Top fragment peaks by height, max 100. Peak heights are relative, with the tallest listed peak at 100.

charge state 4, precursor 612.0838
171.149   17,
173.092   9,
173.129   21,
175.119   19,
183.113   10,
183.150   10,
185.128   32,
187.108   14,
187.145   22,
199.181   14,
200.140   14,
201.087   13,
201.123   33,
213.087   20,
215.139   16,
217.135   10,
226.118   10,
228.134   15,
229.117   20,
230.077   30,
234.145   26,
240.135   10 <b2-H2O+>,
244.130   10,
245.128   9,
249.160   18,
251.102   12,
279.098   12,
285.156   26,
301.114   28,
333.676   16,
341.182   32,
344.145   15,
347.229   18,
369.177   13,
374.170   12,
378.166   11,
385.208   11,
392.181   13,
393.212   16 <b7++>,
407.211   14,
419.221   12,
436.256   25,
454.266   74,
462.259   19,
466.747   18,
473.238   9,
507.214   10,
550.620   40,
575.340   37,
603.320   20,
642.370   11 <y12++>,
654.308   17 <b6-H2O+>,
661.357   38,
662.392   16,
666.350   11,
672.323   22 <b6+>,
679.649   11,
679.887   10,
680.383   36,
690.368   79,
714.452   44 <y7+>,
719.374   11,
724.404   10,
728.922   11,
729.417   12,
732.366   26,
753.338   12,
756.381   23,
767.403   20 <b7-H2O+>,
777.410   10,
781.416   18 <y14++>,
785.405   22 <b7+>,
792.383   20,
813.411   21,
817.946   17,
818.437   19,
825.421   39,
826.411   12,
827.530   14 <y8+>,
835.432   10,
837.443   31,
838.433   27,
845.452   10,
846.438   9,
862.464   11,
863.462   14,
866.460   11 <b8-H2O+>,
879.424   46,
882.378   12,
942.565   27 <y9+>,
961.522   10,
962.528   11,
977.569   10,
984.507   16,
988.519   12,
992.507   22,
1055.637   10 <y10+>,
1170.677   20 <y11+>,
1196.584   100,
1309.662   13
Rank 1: EKDADLIVDYIDIDLPGAITKK 0.90
PTMs: none | Theoretical neutral mass: 2444.3050 Da | Precursor mass error: +0.4 ppm | Bonds covered: 9 of 21 | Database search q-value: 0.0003 | Measured neutral mass: 2444.306 Da | Residues the ladder does not order: E1-L6, D9-Y10, P16-K22

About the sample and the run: The sample was sourced from Maribacter sp. MAR_2009_72. The digest was prepared with trypsin. Mass spectrometer Q Exactive HF, fragmentation HCD.